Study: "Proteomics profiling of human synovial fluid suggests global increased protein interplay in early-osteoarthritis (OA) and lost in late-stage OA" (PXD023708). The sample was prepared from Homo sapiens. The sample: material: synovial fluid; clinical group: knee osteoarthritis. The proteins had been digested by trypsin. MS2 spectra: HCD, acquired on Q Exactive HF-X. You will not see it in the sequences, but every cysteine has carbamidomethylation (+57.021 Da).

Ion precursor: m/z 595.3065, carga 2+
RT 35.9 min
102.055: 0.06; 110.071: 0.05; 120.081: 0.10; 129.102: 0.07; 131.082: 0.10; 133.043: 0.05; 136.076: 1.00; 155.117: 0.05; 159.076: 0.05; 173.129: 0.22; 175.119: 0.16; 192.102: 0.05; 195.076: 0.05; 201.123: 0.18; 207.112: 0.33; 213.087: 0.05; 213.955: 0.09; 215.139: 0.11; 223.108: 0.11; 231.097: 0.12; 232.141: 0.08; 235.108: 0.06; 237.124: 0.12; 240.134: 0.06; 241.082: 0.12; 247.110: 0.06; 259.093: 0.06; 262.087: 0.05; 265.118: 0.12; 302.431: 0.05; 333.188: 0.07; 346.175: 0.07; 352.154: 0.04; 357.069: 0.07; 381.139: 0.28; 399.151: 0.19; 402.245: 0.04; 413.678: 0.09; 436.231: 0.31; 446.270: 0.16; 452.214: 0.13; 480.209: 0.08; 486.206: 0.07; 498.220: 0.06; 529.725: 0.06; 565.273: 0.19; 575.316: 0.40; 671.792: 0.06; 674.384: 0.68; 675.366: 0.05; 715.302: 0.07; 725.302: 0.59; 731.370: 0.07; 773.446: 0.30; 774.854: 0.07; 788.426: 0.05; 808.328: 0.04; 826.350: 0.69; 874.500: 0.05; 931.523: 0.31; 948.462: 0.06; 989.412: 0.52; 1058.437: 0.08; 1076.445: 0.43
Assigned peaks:
102.055 a1+
175.119 y1+
231.097 a2+
232.141 y2+
241.082 b2-H2O+
259.093 b2+
333.188 y3+
399.151 b4-H2O+
446.270 y4+
498.220 b5-H2O+
575.316 y5+
674.384 y6+
773.446 y7+
874.500 y8+
931.523 y9+
Match: EEGTVVELTGR
Posterior probability: 0.99
Modifications: none
Formula: C49H84N14O20
Mass error: -0.2 ppm
Explained intensity: 28%
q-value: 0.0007
Protein's organism: Homo sapiens
Precursor neutral mass: 1188.598 Da
Specificity: one end was not made by the enzyme